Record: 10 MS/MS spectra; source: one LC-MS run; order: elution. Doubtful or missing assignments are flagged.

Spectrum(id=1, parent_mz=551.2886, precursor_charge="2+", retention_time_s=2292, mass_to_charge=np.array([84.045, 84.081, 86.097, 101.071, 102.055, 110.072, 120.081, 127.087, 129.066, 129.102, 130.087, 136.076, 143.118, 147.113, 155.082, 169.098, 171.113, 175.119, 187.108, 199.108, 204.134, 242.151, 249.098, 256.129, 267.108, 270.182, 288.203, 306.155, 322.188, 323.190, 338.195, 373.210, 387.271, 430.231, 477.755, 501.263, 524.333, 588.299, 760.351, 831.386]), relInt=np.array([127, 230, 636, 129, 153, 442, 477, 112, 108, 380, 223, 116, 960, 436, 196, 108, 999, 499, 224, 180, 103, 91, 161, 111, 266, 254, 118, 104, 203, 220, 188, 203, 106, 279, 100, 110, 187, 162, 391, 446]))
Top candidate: FDEK[Carboxymethyl]HVIR
Confidence: 0.70
Other contenders: n/a
Annotation: [(84.045, "imm. E-H2O"), (86.097, "imm. L/I"), (102.055, "imm. E"), (110.072, "imm. H"), (120.081, "imm. F"), (175.119, "y1"), (288.203, "y2"), (387.271, "y3"), (477.755, "y7^2+"), (524.333, "y4")]

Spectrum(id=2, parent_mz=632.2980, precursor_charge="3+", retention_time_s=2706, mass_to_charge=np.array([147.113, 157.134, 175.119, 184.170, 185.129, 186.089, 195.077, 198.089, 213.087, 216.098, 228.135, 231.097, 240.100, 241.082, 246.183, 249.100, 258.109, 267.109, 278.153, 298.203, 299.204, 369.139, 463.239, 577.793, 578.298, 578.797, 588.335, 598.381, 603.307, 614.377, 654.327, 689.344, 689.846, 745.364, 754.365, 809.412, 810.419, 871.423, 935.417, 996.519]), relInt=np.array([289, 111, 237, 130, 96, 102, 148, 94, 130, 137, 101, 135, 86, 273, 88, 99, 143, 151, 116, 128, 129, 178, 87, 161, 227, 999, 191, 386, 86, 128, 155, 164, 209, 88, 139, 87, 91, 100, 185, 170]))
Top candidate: EEQEATQTDRIEGQMK isolated at M+2
Confidence: 0.90
Other contenders: n/a
Theoretical neutral mass: 1891.8582 Da
Annotation: [(147.113, "y1"), (231.097, "a2"), (241.082, "b2-H2O"), (278.153, "y2"), (369.139, "b3-H2O"), (463.239, "y4"), (603.307, "y10^2+"), (689.344, "y12^2+"), (689.846, "y12^2+ 13C")]

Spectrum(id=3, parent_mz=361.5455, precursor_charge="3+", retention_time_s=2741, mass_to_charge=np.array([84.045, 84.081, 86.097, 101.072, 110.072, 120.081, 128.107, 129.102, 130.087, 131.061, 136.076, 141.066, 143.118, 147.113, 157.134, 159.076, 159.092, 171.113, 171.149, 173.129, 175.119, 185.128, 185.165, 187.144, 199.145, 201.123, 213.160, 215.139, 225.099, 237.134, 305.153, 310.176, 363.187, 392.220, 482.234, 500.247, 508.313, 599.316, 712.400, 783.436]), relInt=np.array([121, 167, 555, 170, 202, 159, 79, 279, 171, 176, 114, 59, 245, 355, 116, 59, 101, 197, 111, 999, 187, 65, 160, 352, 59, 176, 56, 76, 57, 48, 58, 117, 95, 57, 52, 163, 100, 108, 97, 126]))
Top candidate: TVVALVHSEK
Confidence: 0.99
Other contenders: n/a
Theoretical neutral mass: 1081.6132 Da
Mass error: +1.4 ppm
Annotation: [(84.045, "imm. E-H2O"), (84.081, "imm. K-NH3"), (86.097, "imm. L/I"), (110.072, "imm. H"), (129.102, "y1-H2O"), (130.087, "y1-NH3"), (143.118, "internal VA-CO"), (147.113, "y1"), (157.134, "internal AL-CO"), (171.113, "internal VA"), (171.149, "internal VV-CO"), (173.129, "a2"), (185.128, "internal AL"), (185.165, "internal LV-CO"), (199.145, "internal VV"), (201.123, "b2"), (213.160, "internal LV"), (225.099, "internal HS"), (237.134, "internal VH"), (363.187, "y3"), (392.220, "y7^2+"), (482.234, "y4-H2O"), (500.247, "y4"), (599.316, "y5"), (712.400, "y6"), (783.436, "y7")]

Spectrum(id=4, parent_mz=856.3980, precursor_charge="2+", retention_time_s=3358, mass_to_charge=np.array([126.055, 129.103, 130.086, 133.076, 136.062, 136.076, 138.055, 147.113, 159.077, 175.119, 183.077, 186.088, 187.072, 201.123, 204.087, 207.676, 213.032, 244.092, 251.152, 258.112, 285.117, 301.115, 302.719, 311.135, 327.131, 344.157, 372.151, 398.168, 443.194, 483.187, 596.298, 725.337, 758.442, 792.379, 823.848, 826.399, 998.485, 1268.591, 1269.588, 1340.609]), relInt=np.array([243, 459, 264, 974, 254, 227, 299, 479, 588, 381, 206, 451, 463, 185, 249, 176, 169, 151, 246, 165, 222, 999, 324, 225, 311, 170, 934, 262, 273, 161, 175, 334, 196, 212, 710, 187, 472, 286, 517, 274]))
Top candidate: DANAAGDVTATQ[Deamidated]TNAYK
Confidence: 0.80
Other contenders: DANAAGDVTATQTN[Deamidated]AYK, probability 0.15
Too few site-determining ions to place the modification firmly.
Annotation (top candidate): [(129.103, "y1-H2O"), (130.086, "y1-NH3"), (136.076, "imm. Y"), (147.113, "y1"), (159.077, "a2"), (186.088, "internal AN"), (187.072, "b2"), (201.123, "internal VT"), (244.092, "internal AGD"), (301.115, "b3"), (344.157, "a4"), (372.151, "b4"), (443.194, "b5"), (483.187, "b6-NH3"), (596.298, "y5"), (725.337, "y6"), (826.399, "y7"), (998.485, "y9"), (1269.588, "y12"), (1340.609, "y13")]

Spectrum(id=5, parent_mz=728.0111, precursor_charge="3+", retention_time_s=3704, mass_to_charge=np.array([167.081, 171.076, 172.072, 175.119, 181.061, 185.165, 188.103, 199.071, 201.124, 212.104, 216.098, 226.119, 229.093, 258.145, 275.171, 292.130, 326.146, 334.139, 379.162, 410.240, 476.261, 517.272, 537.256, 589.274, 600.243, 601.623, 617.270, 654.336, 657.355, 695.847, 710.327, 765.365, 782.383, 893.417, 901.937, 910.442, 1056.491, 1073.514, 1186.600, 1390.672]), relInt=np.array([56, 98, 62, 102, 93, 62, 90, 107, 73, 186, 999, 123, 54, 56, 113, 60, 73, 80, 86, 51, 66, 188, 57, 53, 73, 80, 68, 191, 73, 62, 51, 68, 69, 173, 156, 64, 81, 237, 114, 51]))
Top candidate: TNYPNNSGFIYQQHGGQQK isolated at M+1
Confidence: 0.99
Other contenders: n/a
Theoretical neutral mass: 2180.0035 Da
Annotation: [(188.103, "a2"), (199.071, "b2-NH3"), (212.104, "internal PN"), (216.098, "b2"), (229.093, "internal NN"), (258.145, "y2-NH3"), (275.171, "y2"), (292.130, "internal YQ"), (326.146, "internal PNN"), (379.162, "b3"), (517.272, "y5"), (537.256, "y9^2+"), (601.623, "y16^3+"), (617.270, "internal PNNSGF"), (654.336, "y6"), (695.847, "y12^2+"), (765.365, "y7-NH3"), (782.383, "y7"), (893.417, "y8-NH3"), (901.937, "y16^2+"), (910.442, "y8"), (1056.491, "y9-NH3"), (1073.514, "y9"), (1186.600, "y10"), (1390.672, "y12")]

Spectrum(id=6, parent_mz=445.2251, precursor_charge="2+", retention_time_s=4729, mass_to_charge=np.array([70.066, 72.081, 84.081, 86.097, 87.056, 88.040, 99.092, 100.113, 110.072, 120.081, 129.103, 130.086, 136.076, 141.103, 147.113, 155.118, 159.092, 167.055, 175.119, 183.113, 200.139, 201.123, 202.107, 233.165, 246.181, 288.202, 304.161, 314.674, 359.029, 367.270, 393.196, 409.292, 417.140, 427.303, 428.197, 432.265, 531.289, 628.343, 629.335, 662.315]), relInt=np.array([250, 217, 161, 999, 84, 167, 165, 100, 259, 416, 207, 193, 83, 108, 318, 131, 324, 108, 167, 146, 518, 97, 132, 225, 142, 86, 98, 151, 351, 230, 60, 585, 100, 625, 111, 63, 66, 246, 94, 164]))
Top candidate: NIDDWVK
Confidence: 0.70
Other contenders: n/a
Annotation: [(72.081, "imm. V"), (84.081, "imm. K-NH3"), (86.097, "imm. L/I"), (87.056, "a1"), (88.040, "imm. D"), (129.103, "y1-H2O"), (130.086, "y1-NH3"), (147.113, "y1"), (159.092, "imm. W"), (200.139, "a2"), (246.181, "y2"), (417.140, "internal DDW"), (432.265, "y3"), (662.315, "y5")]

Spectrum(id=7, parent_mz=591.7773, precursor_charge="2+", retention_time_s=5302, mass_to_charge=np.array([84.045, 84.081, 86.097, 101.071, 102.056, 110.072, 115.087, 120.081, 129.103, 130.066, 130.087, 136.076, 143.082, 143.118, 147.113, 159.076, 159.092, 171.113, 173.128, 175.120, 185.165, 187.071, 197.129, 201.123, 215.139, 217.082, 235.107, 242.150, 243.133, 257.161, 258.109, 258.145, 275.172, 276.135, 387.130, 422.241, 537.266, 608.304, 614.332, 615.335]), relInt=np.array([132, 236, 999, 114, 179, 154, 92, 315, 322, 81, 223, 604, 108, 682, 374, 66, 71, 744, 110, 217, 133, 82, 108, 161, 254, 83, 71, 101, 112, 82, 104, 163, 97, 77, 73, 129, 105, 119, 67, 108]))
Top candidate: VAADW[Dioxidation]ADFQK
Confidence: 0.85
Other contenders: n/a
Theoretical neutral mass: 1181.5353 Da
Mass error: +4.0 ppm
Annotation: [(84.045, "imm. Q-NH3"), (84.081, "imm. K-NH3"), (101.071, "imm. Q"), (120.081, "imm. F"), (129.103, "y1-H2O"), (130.087, "y1-NH3"), (143.118, "a2"), (147.113, "y1"), (159.092, "imm. W"), (171.113, "b2"), (242.150, "b3"), (257.161, "y2-H2O"), (258.109, "internal AAD"), (258.145, "y2-NH3"), (275.172, "y2"), (422.241, "y3"), (537.266, "y4"), (608.304, "y5")]

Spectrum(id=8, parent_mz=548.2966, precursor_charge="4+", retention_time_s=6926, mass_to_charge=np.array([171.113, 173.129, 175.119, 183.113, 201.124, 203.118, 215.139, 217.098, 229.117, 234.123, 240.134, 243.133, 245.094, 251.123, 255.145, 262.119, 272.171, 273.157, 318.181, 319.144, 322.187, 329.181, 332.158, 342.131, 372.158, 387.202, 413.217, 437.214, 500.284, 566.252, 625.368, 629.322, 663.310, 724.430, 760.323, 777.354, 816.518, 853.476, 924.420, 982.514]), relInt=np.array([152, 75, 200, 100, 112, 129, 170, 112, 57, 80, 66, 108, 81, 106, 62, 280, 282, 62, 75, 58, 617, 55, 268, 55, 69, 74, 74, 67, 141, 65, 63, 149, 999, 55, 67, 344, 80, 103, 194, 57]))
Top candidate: VTQVLDEVHQGVVGVEVEPR isolated at M+1
Confidence: 0.90
Other contenders: n/a
Theoretical neutral mass: 2188.1488 Da
Annotation: [(173.129, "a2"), (175.119, "y1"), (183.113, "b2-H2O"), (201.124, "b2"), (255.145, "y2-NH3"), (272.171, "y2"), (329.181, "b3"), (500.284, "y4"), (629.322, "y5")]

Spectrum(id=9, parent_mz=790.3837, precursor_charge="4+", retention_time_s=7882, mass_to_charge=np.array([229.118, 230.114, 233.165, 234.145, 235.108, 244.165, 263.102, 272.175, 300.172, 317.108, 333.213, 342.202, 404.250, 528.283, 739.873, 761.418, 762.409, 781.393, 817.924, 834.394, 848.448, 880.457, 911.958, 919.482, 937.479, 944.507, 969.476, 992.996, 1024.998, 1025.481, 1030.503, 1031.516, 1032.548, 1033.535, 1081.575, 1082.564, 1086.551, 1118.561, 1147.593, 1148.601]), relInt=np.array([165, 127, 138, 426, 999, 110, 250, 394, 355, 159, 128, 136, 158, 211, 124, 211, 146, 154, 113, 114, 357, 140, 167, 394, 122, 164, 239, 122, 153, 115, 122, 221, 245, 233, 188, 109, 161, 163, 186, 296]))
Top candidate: DFSDNLTQGLQDSTGVHM[Oxidation]IHTGEQLLQR isolated at M+2
Confidence: 0.80
Other contenders: DFSDNLTQGLQDSTGVH[Oxidation]MIHTGEQLLQR isolated at M+2, probability 0.05
Too few site-determining ions to place the modification firmly.
Annotation (top candidate): [(235.108, "a2"), (263.102, "b2"), (317.108, "internal SDN"), (739.873, "y12^2+"), (817.924, "y14^2+"), (911.958, "y16^2+"), (937.479, "y17-CH4SO^2+"), (944.507, "y8"), (969.476, "y17^2+"), (1024.998, "y18-NH3^2+"), (1081.575, "y9"), (1118.561, "y20^2+")]

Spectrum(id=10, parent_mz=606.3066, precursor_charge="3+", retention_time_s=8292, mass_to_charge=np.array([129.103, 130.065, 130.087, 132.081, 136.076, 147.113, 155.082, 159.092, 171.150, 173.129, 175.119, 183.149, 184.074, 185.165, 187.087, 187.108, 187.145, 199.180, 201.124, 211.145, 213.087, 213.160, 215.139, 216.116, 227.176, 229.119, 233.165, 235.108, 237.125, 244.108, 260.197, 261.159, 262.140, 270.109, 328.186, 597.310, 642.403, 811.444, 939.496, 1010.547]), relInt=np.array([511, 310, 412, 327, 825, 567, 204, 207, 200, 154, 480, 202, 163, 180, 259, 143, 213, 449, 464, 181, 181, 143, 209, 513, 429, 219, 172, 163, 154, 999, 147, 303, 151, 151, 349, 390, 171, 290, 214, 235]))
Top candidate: GWIADTYAQTIGHLDR
Confidence: 0.90
Other contenders: n/a
Theoretical neutral mass: 1815.8904 Da
Mass error: +4.2 ppm
Annotation: [(136.076, "imm. Y"), (159.092, "imm. W"), (175.119, "y1"), (216.116, "a2"), (244.108, "b2"), (597.310, "y5"), (811.444, "y7"), (939.496, "y8"), (1010.547, "y9")]

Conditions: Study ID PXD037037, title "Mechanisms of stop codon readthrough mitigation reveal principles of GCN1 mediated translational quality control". Organisms in this study: Caenorhabditis elegans and Homo sapiens. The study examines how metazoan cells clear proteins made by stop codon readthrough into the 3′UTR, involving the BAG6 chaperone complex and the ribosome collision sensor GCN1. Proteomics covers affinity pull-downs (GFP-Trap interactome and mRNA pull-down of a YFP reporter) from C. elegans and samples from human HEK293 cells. Proteolysis was carried out with trypsin. Instrument = Q Exactive HF; fragmentation = HCD.